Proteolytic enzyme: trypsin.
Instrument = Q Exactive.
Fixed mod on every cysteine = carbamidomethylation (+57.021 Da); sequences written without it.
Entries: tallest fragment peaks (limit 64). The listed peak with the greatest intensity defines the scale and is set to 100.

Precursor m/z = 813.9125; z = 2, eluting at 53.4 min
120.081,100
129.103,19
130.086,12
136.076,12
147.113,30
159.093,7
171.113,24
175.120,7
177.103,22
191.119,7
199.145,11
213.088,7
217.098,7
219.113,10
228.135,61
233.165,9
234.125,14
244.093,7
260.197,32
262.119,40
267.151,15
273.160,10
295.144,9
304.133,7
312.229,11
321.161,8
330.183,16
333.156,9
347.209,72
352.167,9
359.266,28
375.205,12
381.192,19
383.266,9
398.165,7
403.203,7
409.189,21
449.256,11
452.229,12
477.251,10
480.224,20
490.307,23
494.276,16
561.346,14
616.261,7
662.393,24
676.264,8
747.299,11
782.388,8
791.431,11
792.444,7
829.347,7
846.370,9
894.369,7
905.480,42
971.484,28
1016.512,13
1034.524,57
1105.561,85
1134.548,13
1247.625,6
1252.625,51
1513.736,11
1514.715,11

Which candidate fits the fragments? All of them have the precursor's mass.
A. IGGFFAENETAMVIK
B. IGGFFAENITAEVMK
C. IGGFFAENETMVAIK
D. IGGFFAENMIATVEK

Answer: A, IGGFFAENETAMVIK. Matched b and y ion counts: 15 for A, 10 for B, 13 for C and 10 for D.

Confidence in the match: high, 99%
Peaks accounted for: imm(F) 120.081 | y(1)-H2O 129.103 | y(1)-NH3 130.086 | y(1) 147.113 | b(2) 171.113 | int(FA-CO) 191.119 | int(FA) 219.113 | b(3) 228.135 | int(EN) 244.093 | y(2) 260.197 | int(GGF) 262.119 | int(FF-CO) 267.151 | int(FF) 295.144 | int(TAM) 304.133 | a(4) 347.209 | int(GFF) 352.167 | y(3) 359.266 | b(4) 375.205 | int(TAMV) 403.203 | int(GGFF) 409.189 | y(4) 490.307 | y(5) 561.346 | y(6) 662.393 | y(7) 791.431 | y(8) 905.480 | y(9)-H2O 1016.512 | y(9) 1034.524 | y(10) 1105.561 | y(11) 1252.625 | y(14) 1513.736